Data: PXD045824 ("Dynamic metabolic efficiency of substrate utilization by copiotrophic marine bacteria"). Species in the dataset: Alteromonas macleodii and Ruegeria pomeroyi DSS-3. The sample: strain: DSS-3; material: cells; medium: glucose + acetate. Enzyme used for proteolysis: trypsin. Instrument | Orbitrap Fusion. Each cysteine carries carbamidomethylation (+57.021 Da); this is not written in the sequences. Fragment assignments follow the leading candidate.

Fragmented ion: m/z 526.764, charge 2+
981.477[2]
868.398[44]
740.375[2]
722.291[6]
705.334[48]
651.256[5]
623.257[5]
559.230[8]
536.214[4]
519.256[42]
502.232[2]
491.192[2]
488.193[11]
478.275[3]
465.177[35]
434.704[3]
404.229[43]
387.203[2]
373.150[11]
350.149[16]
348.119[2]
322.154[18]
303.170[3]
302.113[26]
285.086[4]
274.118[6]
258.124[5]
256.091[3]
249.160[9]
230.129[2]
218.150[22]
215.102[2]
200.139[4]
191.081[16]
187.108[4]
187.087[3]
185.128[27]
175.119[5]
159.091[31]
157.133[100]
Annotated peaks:
157.13	a2
705.33	y5
868.40	y6
404.23	y3
519.26	y4
465.18	int. YWD
159.09	immonium W
185.13	b2
302.11	int. WD
218.15	y2
322.15	int. YW-CO
350.15	int. YW
488.19	int. WDW
373.15	int. DWA
559.23	int. WDWA
274.12	int. WD-CO
258.12	int. WA
651.26	int. YWDW
200.14	y2-H2O
434.70	y6^2
981.48	y7
387.20	y3-NH3
502.23	y4-NH3
230.13	int. WA-CO
Candidates:
1) ALYWDWAK, probability 99%
Formula: C53H69N11O12
Calculated mass: 1051.5127 Da
Protein: Probable branched-chain-amino-acid aminotransferase (SPO0388, Q5LXH5)
Organism: Ruegeria pomeroyi
Stretches of unproven order: A7-K8